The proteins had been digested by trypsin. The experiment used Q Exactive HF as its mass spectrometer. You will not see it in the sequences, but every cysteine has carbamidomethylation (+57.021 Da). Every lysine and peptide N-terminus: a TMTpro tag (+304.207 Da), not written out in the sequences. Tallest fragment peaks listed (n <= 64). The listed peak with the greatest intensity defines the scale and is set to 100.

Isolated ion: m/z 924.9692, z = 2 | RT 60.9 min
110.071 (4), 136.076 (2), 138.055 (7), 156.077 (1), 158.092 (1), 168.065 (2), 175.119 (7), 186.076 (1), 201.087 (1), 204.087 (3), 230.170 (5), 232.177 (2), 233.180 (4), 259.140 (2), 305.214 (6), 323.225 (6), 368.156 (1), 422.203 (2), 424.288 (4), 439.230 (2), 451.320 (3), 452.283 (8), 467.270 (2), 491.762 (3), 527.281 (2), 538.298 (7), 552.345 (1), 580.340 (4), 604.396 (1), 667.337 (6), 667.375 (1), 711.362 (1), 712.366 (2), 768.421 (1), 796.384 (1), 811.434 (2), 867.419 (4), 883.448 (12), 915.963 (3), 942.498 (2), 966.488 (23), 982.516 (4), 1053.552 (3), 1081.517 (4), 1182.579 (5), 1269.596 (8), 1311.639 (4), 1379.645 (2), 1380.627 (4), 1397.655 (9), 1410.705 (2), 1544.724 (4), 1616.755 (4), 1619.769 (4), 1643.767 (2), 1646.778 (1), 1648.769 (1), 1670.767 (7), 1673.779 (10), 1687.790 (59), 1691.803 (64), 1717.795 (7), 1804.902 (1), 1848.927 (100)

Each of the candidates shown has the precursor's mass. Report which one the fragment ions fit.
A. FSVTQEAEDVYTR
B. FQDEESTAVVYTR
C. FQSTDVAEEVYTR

FQSTDVAEEVYTR, listed as C. Ion matches (b and y): 7 for A, 9 for B and 19 for C.

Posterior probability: 99%
Annotated peaks:
175.119	y1
439.230	y3
538.298	y4
667.337	y5
796.384	y6
867.419	y7
966.488	y8
1081.517	y9
1269.596	y11
1397.655	y12
452.283	b1
580.340	b2
667.375	b3
768.421	b4
883.448	b5
982.516	b6
1053.552	b7
1311.639	b9
1410.705	b10
158.092	y1-17
259.140	y2-17
422.203	y3-17
1379.645	y12-18
1380.627	y12-17
424.288	a1
552.345	a2
915.963	precursor-18(2+)
1848.927	precursor
136.076	imm Y
305.214	cleaved tag